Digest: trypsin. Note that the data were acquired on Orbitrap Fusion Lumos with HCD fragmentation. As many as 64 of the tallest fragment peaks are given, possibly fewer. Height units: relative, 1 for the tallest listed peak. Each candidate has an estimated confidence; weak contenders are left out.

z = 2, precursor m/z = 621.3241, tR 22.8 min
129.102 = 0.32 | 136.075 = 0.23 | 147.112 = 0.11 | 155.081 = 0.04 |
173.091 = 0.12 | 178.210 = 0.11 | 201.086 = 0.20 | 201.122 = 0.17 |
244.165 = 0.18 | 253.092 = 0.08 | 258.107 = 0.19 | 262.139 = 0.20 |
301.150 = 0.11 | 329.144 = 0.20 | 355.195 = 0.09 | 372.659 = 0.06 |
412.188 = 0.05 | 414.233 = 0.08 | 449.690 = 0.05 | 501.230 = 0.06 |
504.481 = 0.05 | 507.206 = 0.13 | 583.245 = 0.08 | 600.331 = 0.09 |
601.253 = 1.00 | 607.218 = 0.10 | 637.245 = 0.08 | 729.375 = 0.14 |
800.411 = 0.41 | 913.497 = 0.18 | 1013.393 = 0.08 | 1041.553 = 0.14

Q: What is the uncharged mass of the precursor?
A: The neutral mass is 1240.634 Da, from (m/z − 1.00728) × 2.

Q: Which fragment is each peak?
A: 129.102: y1-18; 147.112: y1; 173.091: a2; 201.086: b2; 244.165: y2; 258.107: b3; 301.150: a4; 329.144: b4; 355.195: y3-18; 600.331: y5; 729.375: y6; 800.411: y7; 913.497: y8; 1041.553: y10

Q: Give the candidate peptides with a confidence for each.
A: AEGAIAEQVEPK (near certain, 99%)

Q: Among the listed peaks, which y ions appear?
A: y1, y2, y5, y6, y7, y8 and y10.

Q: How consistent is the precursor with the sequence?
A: Calculation gives m/z 621.3222, hence an error of +3.0 ppm.

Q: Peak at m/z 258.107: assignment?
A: Assignment for m/z 258.107: b3, i.e. the first 3 residues (AEG), charge 1+.

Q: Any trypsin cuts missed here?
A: No missed sites.